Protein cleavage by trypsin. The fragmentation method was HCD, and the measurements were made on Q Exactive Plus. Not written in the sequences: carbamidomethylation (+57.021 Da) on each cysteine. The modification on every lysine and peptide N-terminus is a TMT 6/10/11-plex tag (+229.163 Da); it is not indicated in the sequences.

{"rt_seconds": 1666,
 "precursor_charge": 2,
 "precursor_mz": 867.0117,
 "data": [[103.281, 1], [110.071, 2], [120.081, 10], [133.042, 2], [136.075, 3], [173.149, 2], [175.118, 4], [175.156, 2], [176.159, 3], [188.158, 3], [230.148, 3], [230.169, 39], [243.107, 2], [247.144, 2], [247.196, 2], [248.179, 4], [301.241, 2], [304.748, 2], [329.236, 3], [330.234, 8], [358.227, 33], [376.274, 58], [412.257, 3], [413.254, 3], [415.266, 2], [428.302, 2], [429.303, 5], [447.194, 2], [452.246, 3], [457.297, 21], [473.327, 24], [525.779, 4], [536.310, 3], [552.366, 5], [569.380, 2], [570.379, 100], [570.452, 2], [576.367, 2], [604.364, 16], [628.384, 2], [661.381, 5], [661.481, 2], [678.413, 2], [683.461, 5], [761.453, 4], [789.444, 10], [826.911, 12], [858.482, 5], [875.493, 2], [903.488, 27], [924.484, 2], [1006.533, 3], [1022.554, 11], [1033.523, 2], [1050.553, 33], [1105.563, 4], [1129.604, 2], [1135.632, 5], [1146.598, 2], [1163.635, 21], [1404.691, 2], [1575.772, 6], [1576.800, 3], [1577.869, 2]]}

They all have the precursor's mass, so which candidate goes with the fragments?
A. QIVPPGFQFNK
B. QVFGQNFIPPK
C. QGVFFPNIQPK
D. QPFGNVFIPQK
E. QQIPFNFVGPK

Answer: B
Matched ions (b and y): 4 for A, 12 for B, 4 for C, 2 for D and 3 for E.

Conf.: 99%
Ions assigned: 376.274 is y1+ | 473.327 is y2+ | 570.379 is y3+ | 683.461 is y4+ | 358.227 is b1+ | 457.297 is b2+ | 604.364 is b3+ | 661.381 is b4+ | 789.444 is b5+ | 903.488 is b6+ | 1050.553 is b7+ | 1163.635 is b8+ | 552.366 is y3-H2O+ | 1033.523 is b7-NH3+ | 330.234 is a1+ | 429.303 is a2+ | 576.367 is a3+ | 761.453 is a5+ | 875.493 is a6+ | 1022.554 is a7+ | 243.107 is int. QN | 247.144 is int. VF | 447.194 is int. FGQN | 120.081 is immonium F | 230.169 is intact tag